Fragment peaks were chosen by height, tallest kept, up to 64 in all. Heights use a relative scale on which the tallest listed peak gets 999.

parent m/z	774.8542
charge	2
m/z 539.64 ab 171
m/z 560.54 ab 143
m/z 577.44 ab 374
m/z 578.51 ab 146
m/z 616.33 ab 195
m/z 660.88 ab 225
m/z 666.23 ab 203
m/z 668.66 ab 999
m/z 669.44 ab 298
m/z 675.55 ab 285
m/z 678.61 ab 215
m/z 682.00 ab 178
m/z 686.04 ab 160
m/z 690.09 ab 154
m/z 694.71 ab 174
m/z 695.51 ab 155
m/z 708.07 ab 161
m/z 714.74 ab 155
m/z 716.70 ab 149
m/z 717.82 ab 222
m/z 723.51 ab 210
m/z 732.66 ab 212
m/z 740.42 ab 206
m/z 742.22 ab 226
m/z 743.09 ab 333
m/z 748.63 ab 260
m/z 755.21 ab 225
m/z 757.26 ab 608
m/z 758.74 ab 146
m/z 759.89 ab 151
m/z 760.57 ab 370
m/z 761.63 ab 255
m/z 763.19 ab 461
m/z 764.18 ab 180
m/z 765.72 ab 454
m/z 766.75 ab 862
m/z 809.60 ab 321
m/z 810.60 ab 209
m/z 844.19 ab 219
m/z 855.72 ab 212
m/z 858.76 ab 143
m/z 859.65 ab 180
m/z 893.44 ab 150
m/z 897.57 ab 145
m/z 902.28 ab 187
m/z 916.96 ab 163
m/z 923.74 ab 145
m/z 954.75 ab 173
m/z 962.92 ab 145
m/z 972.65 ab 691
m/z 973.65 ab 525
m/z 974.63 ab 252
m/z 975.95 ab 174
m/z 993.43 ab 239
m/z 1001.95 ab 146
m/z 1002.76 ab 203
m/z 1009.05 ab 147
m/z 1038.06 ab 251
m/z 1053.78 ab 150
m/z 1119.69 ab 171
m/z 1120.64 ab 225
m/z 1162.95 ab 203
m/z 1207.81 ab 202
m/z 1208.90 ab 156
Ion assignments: y5+ or b5+ 577.44, y6+ 678.61, b6-NH3+ 723.51, b6+ 740.42, precursor-H2O++ 765.72, y7+ 809.60, y7+ 13C 810.60, y8+ 972.65, y8+ 13C 973.65, y9+ 1119.69
Top hit: SIDNFYMTDSISR
ID confidence: 90%
Formula: C66H101N17O24S
Monoisotopic mass: 1547.6926 Da
Error: +0.8 ppm
Explained intensity: 21%
Backbone bonds with an ion: 4 of 12

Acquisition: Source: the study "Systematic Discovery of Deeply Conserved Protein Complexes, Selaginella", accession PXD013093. Organism of origin: Selaginella moellendorffii. Proteins were cut into peptides with trypsin. MS instrument: Orbitrap Fusion Lumos. The fragment scans are low resolution (about ±0.5 m/z).